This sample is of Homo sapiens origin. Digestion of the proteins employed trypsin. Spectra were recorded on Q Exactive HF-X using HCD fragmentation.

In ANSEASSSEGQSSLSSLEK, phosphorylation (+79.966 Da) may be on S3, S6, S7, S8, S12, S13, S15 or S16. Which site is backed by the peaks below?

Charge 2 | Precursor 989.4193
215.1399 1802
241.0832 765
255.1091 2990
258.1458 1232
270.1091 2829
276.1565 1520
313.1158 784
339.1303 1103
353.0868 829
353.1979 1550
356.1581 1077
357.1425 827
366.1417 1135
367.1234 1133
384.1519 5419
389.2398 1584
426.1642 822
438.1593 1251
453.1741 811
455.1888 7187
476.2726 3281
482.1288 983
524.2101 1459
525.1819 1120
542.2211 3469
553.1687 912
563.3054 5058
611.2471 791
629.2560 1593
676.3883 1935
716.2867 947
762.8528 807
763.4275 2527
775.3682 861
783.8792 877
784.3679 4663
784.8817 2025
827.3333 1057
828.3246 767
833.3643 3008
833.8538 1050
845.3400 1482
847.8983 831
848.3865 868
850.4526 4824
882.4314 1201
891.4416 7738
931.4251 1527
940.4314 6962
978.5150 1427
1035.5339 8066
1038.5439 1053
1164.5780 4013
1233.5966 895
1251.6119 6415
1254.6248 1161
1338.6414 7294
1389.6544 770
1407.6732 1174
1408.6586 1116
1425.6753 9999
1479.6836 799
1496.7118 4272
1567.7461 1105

The site is S3, that is, ANS[Phospho]EASSSEGQSSLSSLEK. With the modification on S3 there is a fit to b4 at 482.1288, y14 at 1425.6753 and y15 at 1496.7118; with it on S6 there is not. y13 at 1338.6414, y14 at 1425.6753 and y15 at 1496.7118: consistent with S3, not with S7. S3, not S8, is consistent with y12 at 1251.6119, y13 at 1338.6414 and y14 at 1425.6753.

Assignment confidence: 99%
Peak labels: 276.16 -> y2 +EK, 389.24 -> y3 +L, 476.27 -> y4 +S, 563.31 -> y5 +S, 676.39 -> y6 +L, 763.43 -> y7 +S, 850.45 -> y8 +S, 978.52 -> y9 +Q, 1035.53 -> y10 +G, 1164.58 -> y11 +E, 1251.61 -> y12 +S, 1338.64 -> y13 +S, 1425.68 -> y14 +S, 1496.71 -> y15 +A, 353.09 -> b3 +ANS[Phospho], 482.13 -> b4 +E, 553.17 -> b5 +A, 258.15 -> y2-H2O, 1233.60 -> y12-H2O, 1407.67 -> y14-H2O, 1408.66 -> y14-NH3, 1479.68 -> y15-NH3, 847.90 -> y17-H3PO4^2, 255.11 -> b3-H3PO4, 384.15 -> b4-H3PO4, 455.19 -> b5-H3PO4, 542.22 -> b6-H3PO4, 629.26 -> b7-H3PO4, 716.29 -> b8-H3PO4, 940.43 -> parent-H3PO4^2